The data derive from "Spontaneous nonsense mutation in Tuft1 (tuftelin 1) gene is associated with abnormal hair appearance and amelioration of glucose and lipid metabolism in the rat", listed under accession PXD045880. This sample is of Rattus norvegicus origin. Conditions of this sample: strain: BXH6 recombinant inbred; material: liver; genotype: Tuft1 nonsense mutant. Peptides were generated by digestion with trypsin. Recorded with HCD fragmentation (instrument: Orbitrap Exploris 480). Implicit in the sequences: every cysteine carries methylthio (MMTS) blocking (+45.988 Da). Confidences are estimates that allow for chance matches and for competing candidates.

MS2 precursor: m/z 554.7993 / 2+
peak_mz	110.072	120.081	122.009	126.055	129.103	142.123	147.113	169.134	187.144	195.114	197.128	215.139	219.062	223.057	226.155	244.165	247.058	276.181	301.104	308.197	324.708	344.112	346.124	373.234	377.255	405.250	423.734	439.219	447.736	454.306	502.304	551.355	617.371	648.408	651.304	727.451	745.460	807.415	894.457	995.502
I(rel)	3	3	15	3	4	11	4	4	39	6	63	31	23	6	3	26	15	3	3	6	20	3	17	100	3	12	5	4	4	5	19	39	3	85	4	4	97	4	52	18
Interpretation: ITCPPPPIPK - almost certain, 99%
Mods: only the fixed ones; Error: +1.8 ppm; Matched intensity: 91%; Bonds covered: 8 of 9; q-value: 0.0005; Protein's organism: Rattus norvegicus; Observed mass: 1107.584 Da; Order taken from the database: P7-I8
Fragment annotation: 129.10 = y1-18 | 147.11 = y1 | 187.14 = a2 | 195.11 = int(PP) | 197.13 = b2-18 | 215.14 = b2 | 219.06 = int(CP-28) | 226.16 = y2-18 | 244.17 = y2 | 247.06 = int(CP) | 276.18 = y5^2 | 308.20 = int(PPI) | 324.71 = y6^2 | 344.11 = int(CPP) | 346.12 = b3-18 | 373.23 = y7^2 | 405.25 = int(PPPI) | 439.22 = y8-17^2 | 447.74 = y8^2 | 454.31 = y4 | 502.30 = int(PPPPI) | 551.36 = y5 | 648.41 = y6 | 745.46 = y7 | 894.46 = y8 | 995.50 = y9